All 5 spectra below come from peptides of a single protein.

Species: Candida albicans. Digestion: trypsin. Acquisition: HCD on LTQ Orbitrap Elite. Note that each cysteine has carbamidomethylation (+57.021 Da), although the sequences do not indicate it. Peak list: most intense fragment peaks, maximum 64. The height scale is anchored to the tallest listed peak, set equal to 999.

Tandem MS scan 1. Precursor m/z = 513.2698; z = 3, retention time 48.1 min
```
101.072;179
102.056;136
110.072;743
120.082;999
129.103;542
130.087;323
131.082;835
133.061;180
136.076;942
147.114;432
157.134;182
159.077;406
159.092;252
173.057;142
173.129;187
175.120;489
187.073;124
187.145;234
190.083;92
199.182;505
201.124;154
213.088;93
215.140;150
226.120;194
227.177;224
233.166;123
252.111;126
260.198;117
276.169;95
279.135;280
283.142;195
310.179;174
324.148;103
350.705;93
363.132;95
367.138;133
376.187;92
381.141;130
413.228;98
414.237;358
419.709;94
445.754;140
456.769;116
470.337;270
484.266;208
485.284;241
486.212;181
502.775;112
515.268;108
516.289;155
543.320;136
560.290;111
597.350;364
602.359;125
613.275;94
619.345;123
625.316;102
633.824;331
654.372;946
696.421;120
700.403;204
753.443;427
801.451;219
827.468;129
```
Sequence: SAIFDNHVGIAHTR (prob. 0.99)
Fragment assignments: Imm-H at 110.072, Imm-F at 120.082, a2 at 131.082, b2 at 159.077, y1 at 175.120, internal NH at 252.111, y2 at 276.169, internal DNH at 367.138, internal IFD at 376.187, y3 at 413.228, y8^2+ at 445.754, y4 at 484.266, y9^2+ at 502.775, y10^2+ at 560.290, y5 at 597.350, y11-NH3^2+ at 625.316, y11^2+ at 633.824, y6 at 654.372, y7 at 753.443

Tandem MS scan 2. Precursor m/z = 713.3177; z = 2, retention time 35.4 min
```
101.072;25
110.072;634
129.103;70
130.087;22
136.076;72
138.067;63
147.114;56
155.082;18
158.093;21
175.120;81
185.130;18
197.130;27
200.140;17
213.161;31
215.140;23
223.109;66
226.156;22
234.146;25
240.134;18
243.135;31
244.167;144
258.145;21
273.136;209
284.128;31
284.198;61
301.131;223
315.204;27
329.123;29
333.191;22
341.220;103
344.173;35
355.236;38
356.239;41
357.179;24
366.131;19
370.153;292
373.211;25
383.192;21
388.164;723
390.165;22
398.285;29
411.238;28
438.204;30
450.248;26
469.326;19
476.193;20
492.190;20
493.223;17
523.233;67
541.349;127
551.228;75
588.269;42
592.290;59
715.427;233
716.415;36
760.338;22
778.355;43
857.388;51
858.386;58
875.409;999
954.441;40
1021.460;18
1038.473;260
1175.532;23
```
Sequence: SYHYPGEVCGTR (prob. 0.99)
Fragment assignments: Imm-H at 110.072, Imm-Y at 136.076, internal PG at 155.082, y1-NH3 at 158.093, y1 at 175.120, a2 at 223.109, internal YH-CO at 273.136, internal YH at 301.131, y3 at 333.191, b3-H2O at 370.153, internal PGEV at 383.192, b3 at 388.164, y8^2+ at 438.204, y4-NH3 at 476.193, y4 at 493.223, a4 at 523.233, b4 at 551.228, y10^2+ at 588.269, y5 at 592.290, y7-H2O at 760.338, y7 at 778.355, y8-NH3 at 858.386, y8 at 875.409, y9 at 1038.473, y10 at 1175.532

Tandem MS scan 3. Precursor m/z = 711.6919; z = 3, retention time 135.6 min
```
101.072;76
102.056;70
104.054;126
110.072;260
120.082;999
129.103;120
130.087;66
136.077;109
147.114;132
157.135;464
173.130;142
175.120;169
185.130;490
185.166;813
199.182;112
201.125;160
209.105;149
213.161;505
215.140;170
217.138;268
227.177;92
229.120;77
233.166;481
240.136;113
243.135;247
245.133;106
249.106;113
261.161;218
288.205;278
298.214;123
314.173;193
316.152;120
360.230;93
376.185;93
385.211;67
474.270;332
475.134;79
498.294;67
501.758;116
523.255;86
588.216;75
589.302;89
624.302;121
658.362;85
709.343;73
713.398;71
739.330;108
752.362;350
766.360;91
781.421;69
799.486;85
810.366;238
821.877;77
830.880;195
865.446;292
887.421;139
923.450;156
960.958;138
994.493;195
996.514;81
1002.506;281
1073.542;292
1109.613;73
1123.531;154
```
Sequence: VLFLEDDDIAHIYDGELR (prob. 0.99)
Fragment assignments: Imm-E at 102.056, Imm-H at 110.072, Imm-F at 120.082, Imm-Y at 136.077, y1 at 175.120, a2 at 185.166, internal DI-CO at 201.125, internal AH at 209.105, b2 at 213.161, internal LE-CO at 215.140, internal DI at 229.120, internal LF-CO at 233.166, internal LE at 243.135, internal LF at 261.161, y2 at 288.205, b3 at 360.230, y4 at 474.270, internal EDDD at 475.134, y8^2+ at 501.758, y5 at 589.302, y6 at 752.362, y13^2+ at 766.360, y14-H2O^2+ at 821.877, y14^2+ at 830.880, y7 at 865.446, y15^2+ at 887.421, y16^2+ at 960.958, y8 at 1002.506, y9 at 1073.542
Further peaks fit a co-eluting peptide: ALLEALADTFNDK [z=2] - y1 at 147.114, b2 at 185.130, b3 at 298.214, y3 at 376.185, b5 at 498.294, y4 at 523.255, y5 at 624.302, y6 at 739.330, y7 at 810.366, y8 at 923.450, y9 at 994.493, y10 at 1123.531

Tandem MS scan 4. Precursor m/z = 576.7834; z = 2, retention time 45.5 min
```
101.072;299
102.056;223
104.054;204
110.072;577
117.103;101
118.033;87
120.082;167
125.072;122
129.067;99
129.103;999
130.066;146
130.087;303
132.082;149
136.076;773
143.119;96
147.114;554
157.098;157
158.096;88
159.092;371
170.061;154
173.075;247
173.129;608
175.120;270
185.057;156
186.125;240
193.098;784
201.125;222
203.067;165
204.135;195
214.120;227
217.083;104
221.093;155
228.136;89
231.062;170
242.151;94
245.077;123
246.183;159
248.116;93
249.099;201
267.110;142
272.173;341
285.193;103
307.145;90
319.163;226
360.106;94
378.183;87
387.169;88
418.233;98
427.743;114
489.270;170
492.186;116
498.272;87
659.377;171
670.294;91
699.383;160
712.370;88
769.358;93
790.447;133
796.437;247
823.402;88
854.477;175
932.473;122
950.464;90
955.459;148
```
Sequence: GYDSAGIAVDGK (prob. 0.99)
Fragment assignments: y1-H2O at 129.103, y1-NH3 at 130.087, Imm-Y at 136.076, y1 at 147.114, y2-H2O at 186.125, a2 at 193.098, y2 at 204.135, b2 at 221.093, internal AGI at 242.151, y3 at 319.163, y4 at 418.233, y5 at 489.270, y7 at 659.377, y10 at 932.473

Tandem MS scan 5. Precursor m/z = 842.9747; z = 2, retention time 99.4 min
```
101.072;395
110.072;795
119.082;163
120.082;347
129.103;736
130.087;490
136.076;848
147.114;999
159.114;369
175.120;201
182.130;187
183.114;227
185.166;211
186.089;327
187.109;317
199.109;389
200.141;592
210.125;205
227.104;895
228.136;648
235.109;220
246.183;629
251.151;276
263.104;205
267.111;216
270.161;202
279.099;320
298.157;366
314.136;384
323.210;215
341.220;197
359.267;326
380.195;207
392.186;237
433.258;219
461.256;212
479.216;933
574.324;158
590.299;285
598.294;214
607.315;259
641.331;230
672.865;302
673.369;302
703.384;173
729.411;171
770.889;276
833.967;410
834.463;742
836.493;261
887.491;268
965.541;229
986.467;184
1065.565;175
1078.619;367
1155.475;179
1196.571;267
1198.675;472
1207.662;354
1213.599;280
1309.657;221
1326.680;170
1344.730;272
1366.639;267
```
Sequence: QVLHELEGSYGLLVK (prob. 0.99)
Fragment assignments: a1 at 101.072, Imm-H at 110.072, y1-H2O at 129.103, y1-NH3 at 130.087, Imm-Y at 136.076, y1 at 147.114, a2 at 200.141, b2-H2O at 210.125, b2 at 228.136, y2 at 246.183, internal LH at 251.151, internal HE at 267.111, b3-H2O at 323.210, b3 at 341.220, y3 at 359.267, internal LHE at 380.195, b4-NH3 at 461.256, b5-NH3 at 590.299, b11-H2O^2+ at 598.294, y12^2+ at 672.865, y12^2+ 13C at 673.369, b6-NH3 at 703.384, y13^2+ at 729.411, p-H2O^2+ at 833.967, p-NH3^2+ at 834.463, y8 at 836.493, y9 at 965.541, y10 at 1078.619, b11-NH3 at 1196.571, y11 at 1207.662, b11 at 1213.599, b12-NH3 at 1309.657, b12 at 1326.680, y12 at 1344.730

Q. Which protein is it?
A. Glutamine--fructose-6-phosphate aminotransferase [isomerizing] (GFA1, P53704).

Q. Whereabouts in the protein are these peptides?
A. GYDSAGIAVDGK (34-45), SAIFDNHVGIAHTR (84-97), QVLHELEGSYGLLVK (180-194), SYHYPGEVCGTR (195-206), VLFLEDDDIAHIYDGELR (302-319).

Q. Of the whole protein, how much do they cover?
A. covered=71; length=713 residues; coverage=10%